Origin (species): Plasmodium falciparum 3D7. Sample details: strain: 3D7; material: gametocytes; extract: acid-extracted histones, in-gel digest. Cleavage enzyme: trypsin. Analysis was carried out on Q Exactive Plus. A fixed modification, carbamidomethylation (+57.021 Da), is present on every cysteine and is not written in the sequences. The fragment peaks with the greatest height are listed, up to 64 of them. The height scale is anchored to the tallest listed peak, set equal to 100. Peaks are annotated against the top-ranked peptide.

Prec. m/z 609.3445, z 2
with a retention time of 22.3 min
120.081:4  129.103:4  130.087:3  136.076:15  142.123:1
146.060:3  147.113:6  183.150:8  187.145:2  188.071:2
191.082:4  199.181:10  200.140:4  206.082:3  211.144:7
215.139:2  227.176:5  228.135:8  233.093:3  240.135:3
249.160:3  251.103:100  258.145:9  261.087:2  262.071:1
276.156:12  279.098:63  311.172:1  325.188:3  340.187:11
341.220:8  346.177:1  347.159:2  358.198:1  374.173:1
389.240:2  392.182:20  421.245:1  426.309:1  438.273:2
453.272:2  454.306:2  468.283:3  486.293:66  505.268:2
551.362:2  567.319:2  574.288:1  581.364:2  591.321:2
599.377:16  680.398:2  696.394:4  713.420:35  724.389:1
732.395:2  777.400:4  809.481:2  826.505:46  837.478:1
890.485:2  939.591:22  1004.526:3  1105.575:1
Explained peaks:
y1 147.113
y2 276.156
y3 389.240
y4 486.293
y5 599.377
y6 713.420
y7 826.505
y8 939.591
b2 279.098
b3 392.182
b4 505.268
b6 732.395
y1-H2O 129.103
y1-NH3 130.087
y2-H2O 258.145
y4-H2O 468.283
y5-H2O 581.364
y6-NH3 696.394
y7-NH3 809.481
b2-H2O 261.087
b3-H2O 374.173
a2 251.103
LP-CO internal 183.150
LL-CO internal 199.181
LN-CO internal 200.140
LP internal 211.144
LL internal 227.176
LN internal 228.135
NLP internal 325.188
PIE internal 340.187
LLN internal 341.220
LNLP internal 438.273
LPIE internal 453.272
LLNL internal 454.306
imm(Y) 136.076
Match: DYLLNLPIEK - very strong, 99%
Mods: none
Monoisotopic mass: 1216.6703 Da
Species: Plasmodium falciparum